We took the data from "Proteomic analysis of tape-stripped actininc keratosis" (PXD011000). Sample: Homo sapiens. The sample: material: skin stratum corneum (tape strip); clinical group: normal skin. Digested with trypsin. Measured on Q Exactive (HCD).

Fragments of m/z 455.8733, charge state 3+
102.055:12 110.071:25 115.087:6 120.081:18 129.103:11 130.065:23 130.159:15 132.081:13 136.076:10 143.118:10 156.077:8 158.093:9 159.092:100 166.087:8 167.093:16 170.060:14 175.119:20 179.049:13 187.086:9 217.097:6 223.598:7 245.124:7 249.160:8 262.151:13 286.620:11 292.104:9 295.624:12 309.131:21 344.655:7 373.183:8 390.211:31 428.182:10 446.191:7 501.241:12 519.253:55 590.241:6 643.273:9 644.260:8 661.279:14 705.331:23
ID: (cam)-NHHGSAWEQSR 70% / other 30%
Peak identities: y(1)+ 175.119, y(2)+ 262.151, y(3)+ 390.211, y(4)+ 519.253, y(5)+ 705.331, b(2)+ 309.131, b(3)+ 446.191, b(3)++ 223.598, b(5)+ 590.241, b(5)++ 295.624, b(6)+ 661.279, y(1)-NH3+ 158.093, y(2)-NH3+ 245.124, y(3)-NH3+ 373.183, y(4)-H2O+ 501.241, y(5)-NH3++ 344.655, b(2)-NH3+ 292.104, b(3)-H2O+ 428.182, b(5)-H2O++ 286.620, b(6)-H2O+ 643.273, immonium E 102.055, immonium H 110.071, immonium W 159.092